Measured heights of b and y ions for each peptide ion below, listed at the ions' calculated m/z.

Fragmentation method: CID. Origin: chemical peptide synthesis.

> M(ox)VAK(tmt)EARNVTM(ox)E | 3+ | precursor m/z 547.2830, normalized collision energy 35
247.11 : 6 b2;
295.10 : 17 y2;
318.15 : 4 b3;
338.21 : 10 b4^2+;
396.14 : 13 y3;
402.73 : 12 b5^2+;
418.70 : 1 y7^2+;
438.25 : 7 b6^2+;
483.22 : 13 y8^2+;
495.21 : 4 y4;
516.30 : 13 b7^2+;
573.32 : 4 b8^2+;
609.25 : 5 y5;
622.85 : 63 b9^2+;
661.85 : 16 y9^2+;
673.38 : 100 b10^2+;
675.41 : 9 b4;
697.37 : 54 y10^2+;
746.89 : 90 b11^2+;
765.36 : 6 y6;
836.39 : 7 y7;
965.44 : 4 y8

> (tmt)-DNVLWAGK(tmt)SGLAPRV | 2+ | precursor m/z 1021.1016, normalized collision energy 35
345.20 : 17 b1;
442.28 : 2 y4;
459.24 : 5 b2;
555.36 : 1 y5;
671.39 : 7 b4;
699.41 : 1 y7;
715.41 : 7 b9^2+;
742.45 : 7 y12^2+;
743.92 : 28 b10^2+;
791.99 : 2 y13^2+;
800.47 : 1 b11^2+;
857.47 : 24 b5;
884.51 : 47 b13^2+;
928.51 : 36 b6;
962.56 : 100 b14^2+;
985.53 : 2 b7;
1113.69 : 17 y9;
1184.73 : 4 y10;
1370.81 : 40 y11;
1582.96 : 22 y13;
1697.01 : 13 y14

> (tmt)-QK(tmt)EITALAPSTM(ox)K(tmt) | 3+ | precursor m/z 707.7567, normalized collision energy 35
376.28 : 3 y1;
404.73 : 15 y5^2+;
422.77 : 7 b3^2+;
440.24 : 3 y6^2+;
479.31 : 6 b4^2+;
523.31 : 2 y2;
529.83 : 11 b5^2+;
565.35 : 33 b6^2+;
621.89 : 74 b7^2+;
624.36 : 3 y3;
657.41 : 100 b8^2+;
749.46 : 3 b10^2+;
799.98 : 2 b11^2+;
808.44 : 49 y5;
879.48 : 11 y6;
882.52 : 1 y12^2+;
992.56 : 3 y7;
1129.70 : 1 b6;
1164.65 : 1 y9;
1242.78 : 3 b7;
1313.82 : 10 b8

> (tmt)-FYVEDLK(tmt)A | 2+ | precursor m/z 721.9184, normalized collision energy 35
377.24 : 22 b1;
447.31 : 11 y2;
540.30 : 26 b2;
560.40 : 93 y3;
639.37 : 27 b3;
675.42 : 19 y4;
677.39 : 62 b7^2+;
768.41 : 16 b4;
804.47 : 21 y5;
883.44 : 100 b5;
903.53 : 22 y6;
996.52 : 9 b6;
1066.60 : 31 y7

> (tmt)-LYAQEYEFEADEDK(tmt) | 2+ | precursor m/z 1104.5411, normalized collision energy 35
343.25 : 25 b1;
376.28 : 87 y1;
491.30 : 21 y2;
506.32 : 69 b2;
541.76 : 2 y7^2+;
577.35 : 44 b3;
620.35 : 100 y3;
687.82 : 1 y9^2+;
705.41 : 62 b4;
735.37 : 29 y4;
806.41 : 89 y5;
816.37 : 2 y11^2+;
834.46 : 99 b5;
935.45 : 49 y6;
997.52 : 68 b6;
1082.52 : 80 y7;
1126.56 : 80 b7;
1211.56 : 44 y8;
1273.63 : 40 b8;
1374.63 : 100 y9;
1402.67 : 63 b9;
1473.71 : 24 b10;
1503.67 : 36 y10;
1588.74 : 88 b11;
1631.73 : 18 y11;
1702.76 : 35 y12;
1717.78 : 16 b12;
1832.81 : 79 b13;
1865.83 : 39 y13

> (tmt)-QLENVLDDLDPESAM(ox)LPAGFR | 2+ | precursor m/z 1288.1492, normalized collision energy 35
471.31 : 3 b2;
547.30 : 8 y5;
600.36 : 6 b3;
660.38 : 3 y6;
714.40 : 6 b4;
807.42 : 1 y7;
813.47 : 12 b5;
878.46 : 1 y8;
926.55 : 6 b6;
965.49 : 6 y9;
1041.58 : 27 b7;
1109.54 : 1 y20^2+;
1156.60 : 22 b8;
1191.58 : 85 y11;
1269.69 : 6 b9;
1306.61 : 3 y12;
1384.72 : 100 b10;
1419.69 : 12 y13;
1534.72 : 14 y14;
1610.81 : 5 b12;
1649.75 : 4 y15;
1762.83 : 5 y16;
1768.88 : 3 b14;
1975.94 : 1 y18